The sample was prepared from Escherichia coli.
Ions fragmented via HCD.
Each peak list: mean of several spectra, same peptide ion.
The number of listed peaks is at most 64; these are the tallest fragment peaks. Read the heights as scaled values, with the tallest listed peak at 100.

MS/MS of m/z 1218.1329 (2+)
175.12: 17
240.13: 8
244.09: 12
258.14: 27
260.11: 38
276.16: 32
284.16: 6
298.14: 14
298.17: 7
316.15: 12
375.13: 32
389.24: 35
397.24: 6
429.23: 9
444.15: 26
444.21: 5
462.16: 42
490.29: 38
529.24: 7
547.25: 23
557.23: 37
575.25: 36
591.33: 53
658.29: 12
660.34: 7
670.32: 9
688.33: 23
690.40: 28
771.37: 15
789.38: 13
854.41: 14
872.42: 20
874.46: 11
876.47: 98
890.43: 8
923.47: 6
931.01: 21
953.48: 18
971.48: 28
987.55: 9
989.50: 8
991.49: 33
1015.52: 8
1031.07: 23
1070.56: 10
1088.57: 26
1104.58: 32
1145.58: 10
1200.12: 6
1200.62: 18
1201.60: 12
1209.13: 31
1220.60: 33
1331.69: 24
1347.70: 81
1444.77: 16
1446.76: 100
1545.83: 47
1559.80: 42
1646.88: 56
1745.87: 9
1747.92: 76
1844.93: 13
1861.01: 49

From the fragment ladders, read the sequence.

Precursor at m/z 1218.1329 and 2+, hence neutral mass 2434.251 Da.

For the y series, read from the C-terminus and start from water plus a proton (19.018):
y2 276.16: +257.14 = perhaps E + K, or R + T (order unknown)
y3 389.24: +113.08 = L/I
y4 490.29: +101.05 = T
y5 591.33: +101.04 = T
y6 690.40: +99.07 = V
y(n) 876.47: +186.07 = perhaps W, or A + D, or E + G (order unknown)
y(n) 991.49: +115.02 = D
y(n) 1104.58: +113.09 = L/I
y(n) 1347.70: +243.12 = perhaps D + K, or G + W, or R + S (order unknown)
y(n) 1446.76: +99.06 = V
y(n) 1545.83: +99.07 = V
y(n) 1646.88: +101.05 = T
y(n) 1747.92: +101.04 = T
y(n) 1861.01: +113.09 = L/I
From the final y ion to the whole peptide (MH+): 574.25 = residues left unassigned

Stepping through the b ions from the N-terminus, beginning from a proton (1.007):
b2 260.11: +259.10 = perhaps C + R, or M + Q (order unknown)
b3 375.13: +115.02 = D
b4 462.16: +87.03 = S
b5 575.25: +113.09 = L/I
b6 688.33: +113.08 = L/I
b7 789.38: +101.05 = T
b8 890.43: +101.05 = T
b9 989.50: +99.07 = V
b(n) 1331.69: +342.19 = perhaps R + W (order unknown)
b(n) 1444.77: +113.08 = L/I
b(n) 1559.80: +115.03 = D
b(n) 1745.87: +186.07 = perhaps W, or A + D, or E + G (order unknown)
b(n) 1844.93: +99.06 = V

Putting the steps together: [259.10]DSLLTTVV[243.12]LD[186.07]VTTL[257.14]. This is not a full sequence. Read L as L or I.

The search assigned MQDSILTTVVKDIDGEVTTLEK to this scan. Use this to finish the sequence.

259.10 = MQ (calculated 259.099)
243.12 = KD (calculated 243.122)
186.07 = GE (calculated 186.064)
257.14 = EK (calculated 257.138)
Peptide mass: 2434.251 Da (calculated).

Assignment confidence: 99%
Annotation: [(1446.76, "y13"), (876.47, "y8"), (1347.70, "y12"), (1747.92, "y16"), (1646.88, "y15"), (591.33, "y5"), (1861.01, "y17"), (1545.83, "y14"), (462.16, "b4"), (1559.80, "b14"), (490.29, "y4"), (260.11, "b2"), (557.23, "b5-18"), (575.25, "b5"), (389.24, "y3"), (991.49, "y9"), (276.16, "y2"), (375.13, "b3"), (1104.58, "y10"), (1209.13, "prec-18^2"), (690.40, "y6"), (971.48, "b9-18"), (258.14, "y2-18"), (444.15, "b4-18"), (1331.69, "b12"), (688.33, "b6"), (1031.07, "y19^2"), (547.25, "a5"), (931.01, "y17^2"), (872.42, "b8-18"), (1444.77, "b13"), (771.37, "b7-18"), (298.14, "int. DSI-18"), (1844.93, "b17"), (789.38, "b7"), (316.15, "int. DSI"), (1201.60, "y11-18"), (244.09, "int. QD"), (874.46, "y16^2"), (1070.56, "b10-18"), (987.55, "y18^2"), (1745.87, "b16"), (429.23, "int. DSIL"), (670.32, "b6-18"), (989.50, "b9"), (890.43, "b8"), (660.34, "a6"), (444.21, "int. QDSI")]